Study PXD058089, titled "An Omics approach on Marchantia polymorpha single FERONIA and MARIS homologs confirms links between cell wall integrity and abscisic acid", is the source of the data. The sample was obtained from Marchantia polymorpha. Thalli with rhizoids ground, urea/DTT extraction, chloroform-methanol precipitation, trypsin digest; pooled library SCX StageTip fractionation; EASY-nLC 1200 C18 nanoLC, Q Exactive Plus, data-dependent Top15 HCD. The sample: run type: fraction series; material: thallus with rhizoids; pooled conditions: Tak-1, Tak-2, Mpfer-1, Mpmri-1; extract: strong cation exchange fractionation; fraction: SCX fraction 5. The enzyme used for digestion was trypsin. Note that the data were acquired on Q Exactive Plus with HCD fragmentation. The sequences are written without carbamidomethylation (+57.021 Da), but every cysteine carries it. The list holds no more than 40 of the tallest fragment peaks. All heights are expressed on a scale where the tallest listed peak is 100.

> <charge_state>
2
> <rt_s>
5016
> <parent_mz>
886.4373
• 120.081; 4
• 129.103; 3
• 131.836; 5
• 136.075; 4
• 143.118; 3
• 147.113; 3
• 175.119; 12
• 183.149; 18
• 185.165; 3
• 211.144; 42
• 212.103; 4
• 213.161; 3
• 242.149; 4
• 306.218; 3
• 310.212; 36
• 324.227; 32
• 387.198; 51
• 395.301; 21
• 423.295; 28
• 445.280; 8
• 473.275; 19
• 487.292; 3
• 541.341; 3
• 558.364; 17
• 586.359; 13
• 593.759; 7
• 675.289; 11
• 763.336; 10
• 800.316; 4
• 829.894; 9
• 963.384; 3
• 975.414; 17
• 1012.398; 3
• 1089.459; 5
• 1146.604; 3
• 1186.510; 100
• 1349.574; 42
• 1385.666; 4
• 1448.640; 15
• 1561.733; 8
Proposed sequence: LPLVYPNPDNFDPDR - 99%
Share of listed intensity explained: 92%
Bond coverage: 10 of 14
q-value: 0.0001
Protein: sterol 14alpha-demethylase (AXG93_2035s1310, A0A176VPB2)
Protein's organism: Marchantia polymorpha
Measured neutral mass: 1770.860 Da
Explained peaks: y1 175.12 | y3 387.20 | y6 763.34 | y8 975.41 | y9 1089.46 | y10 1186.51 | y10(2+) 593.76 | y11 1349.57 | y11(2+) 675.29 | y12 1448.64 | y13 1561.73 | y14(2+) 829.89 | b2 211.14 | b3 324.23 | b4 423.30 | b5 586.36 | b12 1385.67 | b3-H2O 306.22 | a2 183.15 | a4 395.30 | a5 558.36 | internal LV-CO 185.17 | internal PN 212.10 | internal LV 213.16 | internal PLV 310.21 | internal PLVY 473.28 | imm(F) 120.08 | imm(Y) 136.08